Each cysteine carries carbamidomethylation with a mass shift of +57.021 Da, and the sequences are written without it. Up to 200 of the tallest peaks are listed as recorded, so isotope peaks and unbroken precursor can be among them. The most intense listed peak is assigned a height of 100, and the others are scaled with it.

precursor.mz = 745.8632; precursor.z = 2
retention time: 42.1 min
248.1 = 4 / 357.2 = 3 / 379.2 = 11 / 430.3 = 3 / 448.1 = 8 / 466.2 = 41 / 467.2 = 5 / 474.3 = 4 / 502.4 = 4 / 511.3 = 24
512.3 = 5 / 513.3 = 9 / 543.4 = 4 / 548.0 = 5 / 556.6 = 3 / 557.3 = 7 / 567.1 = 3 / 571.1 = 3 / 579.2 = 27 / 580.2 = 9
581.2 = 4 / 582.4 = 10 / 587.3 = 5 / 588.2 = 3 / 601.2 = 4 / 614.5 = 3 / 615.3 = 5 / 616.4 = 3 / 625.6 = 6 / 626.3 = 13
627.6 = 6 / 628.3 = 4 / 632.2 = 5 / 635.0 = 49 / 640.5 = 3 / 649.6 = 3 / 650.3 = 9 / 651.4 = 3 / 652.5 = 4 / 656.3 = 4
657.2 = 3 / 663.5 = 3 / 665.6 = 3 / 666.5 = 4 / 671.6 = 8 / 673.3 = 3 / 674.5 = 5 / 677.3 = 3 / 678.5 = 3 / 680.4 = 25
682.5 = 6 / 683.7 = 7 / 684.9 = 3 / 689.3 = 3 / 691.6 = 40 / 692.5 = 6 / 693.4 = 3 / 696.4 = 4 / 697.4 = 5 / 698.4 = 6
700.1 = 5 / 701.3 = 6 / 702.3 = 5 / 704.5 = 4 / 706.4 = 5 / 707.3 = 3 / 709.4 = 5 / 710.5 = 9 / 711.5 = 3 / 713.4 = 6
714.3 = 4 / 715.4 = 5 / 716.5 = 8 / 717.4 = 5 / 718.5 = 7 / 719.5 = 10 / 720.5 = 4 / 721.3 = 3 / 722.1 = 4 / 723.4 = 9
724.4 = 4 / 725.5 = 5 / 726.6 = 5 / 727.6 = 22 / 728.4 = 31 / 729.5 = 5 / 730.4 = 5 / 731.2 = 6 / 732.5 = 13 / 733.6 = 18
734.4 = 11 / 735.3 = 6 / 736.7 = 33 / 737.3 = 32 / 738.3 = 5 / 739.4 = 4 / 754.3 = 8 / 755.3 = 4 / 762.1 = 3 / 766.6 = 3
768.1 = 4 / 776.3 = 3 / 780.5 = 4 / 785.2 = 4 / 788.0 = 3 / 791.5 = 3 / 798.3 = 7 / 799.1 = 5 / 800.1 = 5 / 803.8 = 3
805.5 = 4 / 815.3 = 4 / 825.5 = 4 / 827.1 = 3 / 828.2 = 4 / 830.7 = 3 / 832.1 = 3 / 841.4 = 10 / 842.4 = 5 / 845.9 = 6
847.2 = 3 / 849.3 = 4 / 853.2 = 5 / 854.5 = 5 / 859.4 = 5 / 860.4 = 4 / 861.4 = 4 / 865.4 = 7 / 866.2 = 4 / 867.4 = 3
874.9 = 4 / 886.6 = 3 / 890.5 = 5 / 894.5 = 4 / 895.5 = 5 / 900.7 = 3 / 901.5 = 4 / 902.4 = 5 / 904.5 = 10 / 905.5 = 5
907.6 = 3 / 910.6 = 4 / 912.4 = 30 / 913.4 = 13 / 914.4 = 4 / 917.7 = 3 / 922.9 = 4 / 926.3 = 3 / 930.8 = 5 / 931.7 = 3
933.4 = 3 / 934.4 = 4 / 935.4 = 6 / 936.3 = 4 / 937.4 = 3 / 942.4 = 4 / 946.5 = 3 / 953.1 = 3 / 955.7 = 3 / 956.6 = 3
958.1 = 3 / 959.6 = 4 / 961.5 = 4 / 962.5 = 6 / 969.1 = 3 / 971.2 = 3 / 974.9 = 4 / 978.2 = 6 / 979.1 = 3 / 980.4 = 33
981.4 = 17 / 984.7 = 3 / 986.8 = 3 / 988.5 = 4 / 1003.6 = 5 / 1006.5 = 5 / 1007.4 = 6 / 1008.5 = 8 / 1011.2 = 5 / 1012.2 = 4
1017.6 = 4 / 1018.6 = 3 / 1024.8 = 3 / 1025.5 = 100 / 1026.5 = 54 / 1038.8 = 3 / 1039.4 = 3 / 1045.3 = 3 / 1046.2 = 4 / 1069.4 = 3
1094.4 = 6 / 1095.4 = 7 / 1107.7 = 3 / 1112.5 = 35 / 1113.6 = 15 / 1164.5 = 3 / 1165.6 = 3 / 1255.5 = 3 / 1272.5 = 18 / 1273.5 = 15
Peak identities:
- y3 +CSL, 379.2
- y4 +S, 466.2
- y5 +L, 579.2
- y6 +A, 650.3
- y7 +S, 737.3
- y8 +Q, 865.4
- y9 +D, 980.4
- b5, 511.3
- b6 +D, 626.3
- b7 +Q, 754.3
- b8 +S, 841.4
- b9 +A, 912.4
- b10 +L, 1025.5
- b11 +S, 1112.5
- b12 +C, 1272.5
- b10-NH3, 1008.5
- b12-NH3, 1255.5
- p-H2O^2+, 736.7
- y4 13C, 467.2
- b5 13C, 512.3
- y5 13C, 580.2
- y6 13C, 651.4
- y7 13C, 738.3
- b7 13C, 755.3
- b8 13C, 842.4
- y8 13C, 866.2
- b9 13C, 913.4
- y9 13C, 981.4
- b10 13C, 1026.5
- b11 13C, 1113.6
- b12 13C, 1273.5
Peptide candidates: {"LPSNVDQSALSCSL": "99%"}
Calculated monoisotopic mass: 1489.7083 Da; Precursor error: +2.4 ppm; Matched intensity: 40%; Protein match: Alpha-crystallin A chain (CRYAA, P02489); Position in protein: 120-133; Organism: Homo sapiens; Observed mass: 1489.712 Da; Residues whose order the peaks leave open: L1-V5, S13-L14

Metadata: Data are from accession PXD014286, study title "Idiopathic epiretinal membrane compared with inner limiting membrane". The biological material was derived from Homo sapiens. Experimental condition: material: epiretinal membrane; clinical group: idiopathic epiretinal membrane. The digestion used trypsin. Run on Orbitrap Fusion, fragmented with CID. MS2 resolution: low (0.5 m/z tolerance).